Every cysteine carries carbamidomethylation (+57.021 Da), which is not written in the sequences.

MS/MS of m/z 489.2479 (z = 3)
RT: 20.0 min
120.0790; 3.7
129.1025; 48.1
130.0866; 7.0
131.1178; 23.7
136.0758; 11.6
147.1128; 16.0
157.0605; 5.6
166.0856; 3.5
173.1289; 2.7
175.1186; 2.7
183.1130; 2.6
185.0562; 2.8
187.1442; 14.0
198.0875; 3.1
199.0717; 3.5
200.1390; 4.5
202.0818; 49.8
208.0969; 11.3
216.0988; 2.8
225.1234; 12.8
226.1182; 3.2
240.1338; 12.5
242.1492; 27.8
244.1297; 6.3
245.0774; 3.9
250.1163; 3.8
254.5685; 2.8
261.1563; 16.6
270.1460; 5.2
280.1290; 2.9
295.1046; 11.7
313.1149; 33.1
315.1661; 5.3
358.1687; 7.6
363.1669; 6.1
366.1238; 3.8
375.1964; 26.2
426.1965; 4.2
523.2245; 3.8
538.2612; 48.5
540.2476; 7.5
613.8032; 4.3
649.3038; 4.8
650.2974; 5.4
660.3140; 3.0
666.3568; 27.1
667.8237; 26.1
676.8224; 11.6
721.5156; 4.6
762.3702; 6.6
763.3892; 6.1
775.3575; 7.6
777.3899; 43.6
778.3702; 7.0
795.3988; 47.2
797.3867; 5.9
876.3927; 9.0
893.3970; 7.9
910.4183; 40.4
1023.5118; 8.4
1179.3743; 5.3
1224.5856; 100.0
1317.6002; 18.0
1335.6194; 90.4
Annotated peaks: 147.1128 [y_1] | 261.1563 [y_2] | 375.1964 [y_3] | 538.2612 [y_4] | 666.3568 [y_5] | 795.3988 [y_6] | 910.4183 [y_7] | 1023.5118 [y_8] | 1224.5856 [y_10] | 676.8224 [y_11++] | 242.1492 [b_2] | 660.3140 [b_11++] | 129.1025 [y_1-H2O] | 130.0866 [y_1-NH3] | 244.1297 [y_2-NH3] | 358.1687 [y_3-NH3] | 777.3899 [y_6-H2O] | 778.3702 [y_6-NH3] | 893.3970 [y_7-NH3] | 1335.6194 [y_11-NH3] | 667.8237 [y_11-H2O++] | 225.1234 [b_2-NH3] | 426.1965 [b_4-NH3] | 198.0875 [int. QS-H2O] | 202.0818 [int. SN] | 216.0988 [int. QS] | 245.0774 [int. DE] | 315.1661 [int. SNL] | 136.0758 [immonium Y]
Top hit: IQSNLDEKYNNK - 99%
Intensity explained: 74%
Cleavages seen: 10 of 11
Organism: Plasmodium falciparum
Residues the ladder does not order: S3-N4

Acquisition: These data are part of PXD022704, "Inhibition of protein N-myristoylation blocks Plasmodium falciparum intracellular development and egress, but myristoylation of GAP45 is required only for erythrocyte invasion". organism=Plasmodium falciparum 3D7. Digestion was done with trypsin. Instrument of acquisition: Q Exactive.